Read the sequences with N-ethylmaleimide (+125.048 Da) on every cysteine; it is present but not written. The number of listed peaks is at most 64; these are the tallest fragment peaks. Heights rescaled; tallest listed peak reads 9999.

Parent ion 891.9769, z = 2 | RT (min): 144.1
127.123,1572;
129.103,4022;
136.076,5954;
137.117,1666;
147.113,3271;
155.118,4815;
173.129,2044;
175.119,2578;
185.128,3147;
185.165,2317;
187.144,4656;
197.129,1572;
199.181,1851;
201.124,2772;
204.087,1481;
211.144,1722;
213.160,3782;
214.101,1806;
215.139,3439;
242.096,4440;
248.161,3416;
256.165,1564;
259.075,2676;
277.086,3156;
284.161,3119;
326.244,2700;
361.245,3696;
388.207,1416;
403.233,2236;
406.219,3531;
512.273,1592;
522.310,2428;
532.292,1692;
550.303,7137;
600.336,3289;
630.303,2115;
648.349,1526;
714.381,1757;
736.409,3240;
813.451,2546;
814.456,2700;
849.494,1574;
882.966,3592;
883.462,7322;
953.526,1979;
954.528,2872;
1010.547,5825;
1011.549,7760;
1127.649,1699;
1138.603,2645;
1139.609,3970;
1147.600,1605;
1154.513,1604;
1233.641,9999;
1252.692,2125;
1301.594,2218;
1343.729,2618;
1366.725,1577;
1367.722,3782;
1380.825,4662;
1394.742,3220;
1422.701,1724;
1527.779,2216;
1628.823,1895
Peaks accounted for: a1 (127.123) | y1-18 (129.103) | y1 (147.113) | b1 (155.118) | y2 (248.161) | b2 (256.165) | y3 (361.245) | b3 (403.233) | a4 (522.310) | b4-18 (532.292) | b4 (550.303) | prec-18^2 (882.966) | prec-17^2 (883.462) | y11 (1233.641) | b12 (1422.701) | y13 (1527.779) | y14 (1628.823)
ID: (+26)-KTFFPEEISSMVLTK
ID confidence: fairly high, 85%
Modifications: an acetaldehyde adduct on the N-terminus; Mass error: +6.7 ppm; Matched intensity: 32%; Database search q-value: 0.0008; From protein: Heat shock 70 kDa protein cognate 4 (Hsc70-4, P11147); Organism: Drosophila melanogaster; Precursor neutral mass: 1781.939 Da; Order not fixed by the main ion series: P5-V12

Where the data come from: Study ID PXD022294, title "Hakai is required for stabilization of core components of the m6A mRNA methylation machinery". In terms of species, the sample is from Drosophila melanogaster. The study asks how the E3 ubiquitin ligase Hakai contributes to the m6A mRNA methyltransferase complex in Drosophila S2R+ cells. Proteome analyses compared Hakai-depleted cells with lacZ dsRNA control cells using SILAC forward and reverse label swaps, and label-free proteomes were acquired for control knockdowns. The sample: strain: S2R+; material: cells; silac mix: Hakai knockdown (heavy) vs lacZ control knockdown (light), forward. Protease used: trypsin. Spectra were acquired by HCD fragmentation; the instrument was Q Exactive Plus.